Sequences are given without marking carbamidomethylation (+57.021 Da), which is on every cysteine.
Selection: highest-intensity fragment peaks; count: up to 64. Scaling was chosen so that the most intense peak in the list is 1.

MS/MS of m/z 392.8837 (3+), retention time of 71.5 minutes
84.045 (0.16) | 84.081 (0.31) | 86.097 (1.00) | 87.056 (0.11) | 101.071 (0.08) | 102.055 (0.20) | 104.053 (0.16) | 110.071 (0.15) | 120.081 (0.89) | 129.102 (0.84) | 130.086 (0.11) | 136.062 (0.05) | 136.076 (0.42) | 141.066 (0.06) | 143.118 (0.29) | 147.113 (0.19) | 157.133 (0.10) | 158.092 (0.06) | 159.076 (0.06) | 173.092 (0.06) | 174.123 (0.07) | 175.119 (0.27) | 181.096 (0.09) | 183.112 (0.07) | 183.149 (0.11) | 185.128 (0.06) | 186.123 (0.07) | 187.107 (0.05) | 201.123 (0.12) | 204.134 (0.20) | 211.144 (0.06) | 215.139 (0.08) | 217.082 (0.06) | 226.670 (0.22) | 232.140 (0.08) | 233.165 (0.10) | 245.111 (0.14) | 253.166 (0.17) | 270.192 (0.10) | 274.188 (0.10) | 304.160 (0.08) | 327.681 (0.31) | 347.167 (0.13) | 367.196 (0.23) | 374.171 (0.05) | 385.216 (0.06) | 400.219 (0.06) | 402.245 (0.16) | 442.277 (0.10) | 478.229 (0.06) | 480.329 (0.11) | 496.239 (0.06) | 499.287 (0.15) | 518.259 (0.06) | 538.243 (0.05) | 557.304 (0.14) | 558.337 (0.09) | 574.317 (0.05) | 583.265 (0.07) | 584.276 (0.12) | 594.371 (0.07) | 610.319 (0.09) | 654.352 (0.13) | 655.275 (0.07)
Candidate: LRPLNSEYGK
Match probability: 99%
PTMs: none
Elemental formula: C52H85N15O16
Calculated monoisotopic mass: 1175.6299 Da
Backbone bonds with an ion: 7 of 9
Observed mass: 1175.629 Da
Peptide ends: one end was not made by the enzyme
Order not shown by the fragments: L1-R2, P3-L4
Peak annotations: 84.045 immonium E-H2O | 84.081 immonium K-NH3 | 86.097 immonium L/I | 87.056 immonium N | 102.055 immonium E | 129.102 y1-H2O | 130.086 y1-NH3 | 136.076 immonium Y | 147.113 y1 | 175.119 b3-H2O^2 | 186.123 y2-H2O | 187.107 y2-NH3 | 204.134 y2 | 253.166 b2-NH3 | 270.192 b2 | 367.196 y3 | 478.229 y4-H2O | 480.329 b4 | 496.239 y4 | 583.265 y5 | 594.371 b5

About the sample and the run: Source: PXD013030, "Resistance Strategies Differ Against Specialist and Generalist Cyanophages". Experimental condition: organism: Synechococcus; treatment: cyanophage infection. Cleaved with trypsin. MS instrument: Q Exactive | fragmentation: HCD.